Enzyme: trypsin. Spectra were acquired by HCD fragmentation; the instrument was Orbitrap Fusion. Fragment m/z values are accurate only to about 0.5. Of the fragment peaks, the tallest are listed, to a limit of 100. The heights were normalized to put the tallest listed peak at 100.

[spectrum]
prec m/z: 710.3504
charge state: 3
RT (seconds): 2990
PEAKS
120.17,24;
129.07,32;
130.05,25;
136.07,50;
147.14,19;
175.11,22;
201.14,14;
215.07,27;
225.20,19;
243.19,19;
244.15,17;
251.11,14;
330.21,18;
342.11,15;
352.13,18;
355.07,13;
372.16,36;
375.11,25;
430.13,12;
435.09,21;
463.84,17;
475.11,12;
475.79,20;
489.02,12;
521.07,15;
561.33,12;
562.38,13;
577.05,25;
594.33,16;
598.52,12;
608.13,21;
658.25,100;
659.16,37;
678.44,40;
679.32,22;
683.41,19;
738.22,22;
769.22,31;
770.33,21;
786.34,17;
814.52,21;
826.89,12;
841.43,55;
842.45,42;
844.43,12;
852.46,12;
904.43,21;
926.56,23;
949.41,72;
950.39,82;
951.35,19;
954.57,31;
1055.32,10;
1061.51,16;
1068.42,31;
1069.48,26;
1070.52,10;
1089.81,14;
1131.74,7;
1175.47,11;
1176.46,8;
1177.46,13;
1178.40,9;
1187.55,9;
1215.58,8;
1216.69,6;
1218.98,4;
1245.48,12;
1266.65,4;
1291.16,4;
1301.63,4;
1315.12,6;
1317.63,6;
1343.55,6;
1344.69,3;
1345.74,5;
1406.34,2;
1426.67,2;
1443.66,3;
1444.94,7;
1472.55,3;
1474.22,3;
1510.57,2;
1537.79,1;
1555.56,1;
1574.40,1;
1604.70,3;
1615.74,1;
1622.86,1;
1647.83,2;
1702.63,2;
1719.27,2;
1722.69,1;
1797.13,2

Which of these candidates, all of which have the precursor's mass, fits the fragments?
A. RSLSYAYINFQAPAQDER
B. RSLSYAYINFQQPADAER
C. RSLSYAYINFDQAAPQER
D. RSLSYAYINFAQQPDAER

RSLSYAYINFQQPADAER, option B. Matched b and y ion counts: 12 for A, 15 for B, 10 for C and 11 for D.

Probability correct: 99%
Fragment annotation: 175.11: y1+, 375.11: y3+, 561.33: y5+, 658.25: y6+, 786.34: y7+, 1061.51: y9+, 1175.47: y10+, 678.44: b6+, 841.43: b7+, 954.57: b8+, 1068.42: b9+, 1215.58: b10+, 608.13: b10++, 1343.55: b11+, 904.43: b16-H2O++, 129.07: a1+, 926.56: a8+, 120.17: F immonium, 136.07: Y immonium, 659.16: y6+ isotope, 679.32: b6+ isotope, 1069.48: b9+ isotope, 1176.46: y10+ isotope, 1216.69: b10+ isotope, 1344.69: b11+ isotope